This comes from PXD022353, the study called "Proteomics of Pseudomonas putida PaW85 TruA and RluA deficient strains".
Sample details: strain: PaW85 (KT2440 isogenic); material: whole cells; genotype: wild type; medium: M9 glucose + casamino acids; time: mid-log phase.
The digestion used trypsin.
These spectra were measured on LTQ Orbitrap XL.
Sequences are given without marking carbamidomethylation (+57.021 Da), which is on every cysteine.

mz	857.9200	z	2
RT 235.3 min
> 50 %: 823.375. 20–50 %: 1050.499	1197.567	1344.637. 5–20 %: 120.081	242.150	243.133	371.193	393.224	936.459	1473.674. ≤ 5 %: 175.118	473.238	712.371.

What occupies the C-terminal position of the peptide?
It is arginine (R).

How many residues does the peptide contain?
Its length is 15 residues.

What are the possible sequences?
GAIEFFNLPMSDFAR
Confidence in the match: confident
Other contenders: none in contention

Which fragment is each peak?
175.12 -> y(1); 393.22 -> y(3); 823.38 -> y(7); 936.46 -> y(8); 1050.50 -> y(9); 1197.57 -> y(10); 1344.64 -> y(11); 1473.67 -> y(12); 242.15 -> b(3); 371.19 -> b(4); 243.13 -> int(IE); 120.08 -> imm. F

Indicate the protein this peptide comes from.
Apolipoprotein N-acyltransferase (lnt, Q88DN4), residues 347 to 361.

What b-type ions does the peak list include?
b3 and b4.

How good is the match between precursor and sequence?
m/z (calc) = 857.9165; error = +4.1 ppm.

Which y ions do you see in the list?
y1, y3, y7, y8, y9, y10, y11 and y12.